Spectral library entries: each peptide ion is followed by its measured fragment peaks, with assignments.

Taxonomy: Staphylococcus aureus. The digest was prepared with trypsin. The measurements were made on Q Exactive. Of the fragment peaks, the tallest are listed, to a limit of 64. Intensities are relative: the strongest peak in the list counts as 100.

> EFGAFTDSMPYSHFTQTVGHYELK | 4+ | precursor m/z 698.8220
120.081 ... 42 imm F; 147.112 ... 4 y1; 171.112 ... 11; 175.118 ... 5;
183.149 ... 9; 186.091 ... 5; 199.107 ... 14; 211.144 ... 8;
217.081 ... 9 internal-TD; 221.128 ... 8; 231.112 ... 21; 233.164 ... 5;
249.123 ... 36 a2; 259.107 ... 27 b2-18; 260.196 ... 9 y2; 286.102 ... 7 internal-TDS-18;
288.133 ... 12; 294.180 ... 5; 304.113 ... 14 internal-TDS; 312.191 ... 22;
316.128 ... 21 b3-18; 334.138 ... 5 b3; 359.171 ... 16; 387.166 ... 22 b4-18;
389.238 ... 4 y3; 393.223 ... 4; 431.264 ... 4; 459.259 ... 11;
485.214 ... 4 internal-PYSH; 506.307 ... 13; 552.301 ... 9 y4; 588.301 ... 7 y10^2+;
621.334 ... 6; 632.280 ... 6 internal-PYSHF; 722.381 ... 11; 746.381 ... 23 y6;
809.413 ... 39; 845.446 ... 5 y7; 920.445 ... 4; 938.456 ... 57;
944.424 ... 4; 946.498 ... 10 y8; 962.434 ... 4; 1074.558 ... 4 y9;
1085.524 ... 100; 1101.513 ... 5; 1175.604 ... 12 y10; 1198.607 ... 30;
1295.660 ... 29; 1322.671 ... 12 y11; 1377.714 ... 5; 1459.730 ... 12 y12;
1546.759 ... 12 y13; 1547.677 ... 6; 1660.770 ... 4; 1709.828 ... 4 y14;
1788.867 ... 12 y15-18; 1806.876 ... 92 y15; 1937.917 ... 7 y16; 2024.948 ... 14 y17;
2121.975 ... 4 y18-18; 2139.977 ... 19 y18; 2241.026 ... 11 y19; 2371.094 ... 4
ID confidence: firm, 99%